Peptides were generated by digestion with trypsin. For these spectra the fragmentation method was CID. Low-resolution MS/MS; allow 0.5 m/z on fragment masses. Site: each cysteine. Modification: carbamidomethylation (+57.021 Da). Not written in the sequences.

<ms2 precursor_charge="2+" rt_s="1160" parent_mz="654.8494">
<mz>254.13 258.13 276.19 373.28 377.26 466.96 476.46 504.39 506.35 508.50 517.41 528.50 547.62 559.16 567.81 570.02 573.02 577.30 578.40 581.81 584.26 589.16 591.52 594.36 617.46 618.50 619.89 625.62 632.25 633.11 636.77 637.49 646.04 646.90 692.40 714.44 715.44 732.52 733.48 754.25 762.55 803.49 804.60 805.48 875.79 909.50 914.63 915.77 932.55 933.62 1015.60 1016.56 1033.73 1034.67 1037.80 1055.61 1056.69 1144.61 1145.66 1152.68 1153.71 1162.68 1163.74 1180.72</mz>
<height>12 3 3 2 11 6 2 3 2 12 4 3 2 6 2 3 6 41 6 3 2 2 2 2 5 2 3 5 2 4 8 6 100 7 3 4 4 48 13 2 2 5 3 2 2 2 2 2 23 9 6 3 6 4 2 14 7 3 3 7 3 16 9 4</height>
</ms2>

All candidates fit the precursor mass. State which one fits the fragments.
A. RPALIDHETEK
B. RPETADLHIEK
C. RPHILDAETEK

Answer: C, RPHILDAETEK.

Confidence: near certain, 99%
Fragment assignments: y2 = 276.19, y3 = 377.26, y4 = 506.35, y5 = 577.30, y6 = 692.40, y9 = 1055.61, y9 2+ = 528.50, y10 = 1152.68, b2 = 254.13, b4 = 504.39, b5 = 617.46, b6 = 732.52, b7 = 803.49, b8 = 932.55, b9 = 1033.73, b10 = 1162.68, y2-H2O = 258.13, b3-H2O = 373.28, b6-H2O = 714.44, b6-NH3 = 715.44, b8-H2O = 914.63, b9-H2O = 1015.60, b9-H2O 2+ = 508.50, b10-H2O = 1144.61, prec-H2O 2+ = 646.04, y5 iso1 = 578.40, b5 iso1 = 618.50, b6 iso1 = 733.48, b7 iso1 = 804.60, b8 iso1 = 933.62, b9 iso1 = 1034.67, y9 iso1 = 1056.69, y10 iso1 = 1153.71, b10 iso1 = 1163.74